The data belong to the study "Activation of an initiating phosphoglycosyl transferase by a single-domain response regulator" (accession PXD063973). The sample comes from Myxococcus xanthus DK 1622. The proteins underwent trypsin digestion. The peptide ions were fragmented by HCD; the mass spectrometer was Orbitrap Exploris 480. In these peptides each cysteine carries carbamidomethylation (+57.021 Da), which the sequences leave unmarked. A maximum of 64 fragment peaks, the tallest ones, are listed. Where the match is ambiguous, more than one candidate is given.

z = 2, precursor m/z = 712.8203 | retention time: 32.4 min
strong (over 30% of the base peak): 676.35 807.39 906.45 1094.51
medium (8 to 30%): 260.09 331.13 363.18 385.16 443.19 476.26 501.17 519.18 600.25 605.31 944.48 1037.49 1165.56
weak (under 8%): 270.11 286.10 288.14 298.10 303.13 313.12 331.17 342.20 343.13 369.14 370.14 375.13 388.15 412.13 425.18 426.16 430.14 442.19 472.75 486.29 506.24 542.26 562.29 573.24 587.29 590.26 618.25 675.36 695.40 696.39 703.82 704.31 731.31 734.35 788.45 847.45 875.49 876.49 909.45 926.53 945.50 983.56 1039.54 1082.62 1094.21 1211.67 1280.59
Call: GSDAGMVMAELMGR - high
Modified residues: none
Precursor error: +0.2 ppm
Explained intensity: 74%
From protein: Pyruvate dehydrogenase E1 component subunit alpha (pdhA, Q1D8Y8)
Position in protein: 93-106
Organism: Myxococcus xanthus
Measured neutral mass: 1423.626 Da
Peak identities:
m/z 260.09: b3
m/z 288.14: int GMV
m/z 303.13: a4
m/z 313.12: b4-18
m/z 331.13: b4
m/z 363.18: y3
m/z 370.14: b5-18
m/z 375.13: int DAGM
m/z 388.15: b5
m/z 476.26: y4
m/z 501.17: b6-18
m/z 519.18: b6
m/z 587.29: y5-18
m/z 590.26: a7
m/z 600.25: b7-18
m/z 605.31: y5
m/z 618.25: b7
m/z 676.35: y6
m/z 703.82: p-18^2
m/z 704.31: p-17^2
m/z 807.39: y7
m/z 906.45: y8
m/z 1037.49: y9
m/z 1094.51: y10
m/z 1165.56: y11
m/z 1280.59: y12